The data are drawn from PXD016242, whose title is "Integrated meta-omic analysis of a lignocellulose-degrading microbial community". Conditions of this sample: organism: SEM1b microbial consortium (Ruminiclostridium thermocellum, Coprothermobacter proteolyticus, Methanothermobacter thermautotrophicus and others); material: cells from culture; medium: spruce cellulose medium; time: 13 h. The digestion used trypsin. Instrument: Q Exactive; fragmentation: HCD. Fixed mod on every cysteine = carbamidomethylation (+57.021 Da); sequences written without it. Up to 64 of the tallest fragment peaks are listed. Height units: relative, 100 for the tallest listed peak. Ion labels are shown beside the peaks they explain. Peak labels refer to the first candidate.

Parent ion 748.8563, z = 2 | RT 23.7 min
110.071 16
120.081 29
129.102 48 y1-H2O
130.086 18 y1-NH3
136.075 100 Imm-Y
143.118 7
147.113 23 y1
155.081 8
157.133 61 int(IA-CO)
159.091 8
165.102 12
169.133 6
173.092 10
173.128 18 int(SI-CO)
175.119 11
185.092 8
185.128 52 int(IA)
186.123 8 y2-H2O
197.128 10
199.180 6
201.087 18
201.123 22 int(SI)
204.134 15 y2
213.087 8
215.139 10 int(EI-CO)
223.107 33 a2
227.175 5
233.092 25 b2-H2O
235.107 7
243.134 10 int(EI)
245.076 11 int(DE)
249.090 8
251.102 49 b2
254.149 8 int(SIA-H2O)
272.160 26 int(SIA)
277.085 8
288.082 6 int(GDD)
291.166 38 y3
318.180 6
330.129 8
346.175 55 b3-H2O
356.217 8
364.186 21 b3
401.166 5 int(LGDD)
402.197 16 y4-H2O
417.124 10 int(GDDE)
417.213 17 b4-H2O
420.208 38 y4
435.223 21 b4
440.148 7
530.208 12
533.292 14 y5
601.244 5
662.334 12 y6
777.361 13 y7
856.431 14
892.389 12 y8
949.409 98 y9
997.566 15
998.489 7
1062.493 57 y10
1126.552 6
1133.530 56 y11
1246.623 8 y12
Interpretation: YSIALGDDEIESGK - 0.99
Modified residues: none
Formula: C64H101N15O26
Theoretical neutral mass: 1495.7042 Da
Precursor error: -4.1 ppm
Share of listed intensity explained: 79%
Bonds covered: 12 of 13
Order taken from the database: Y1-S2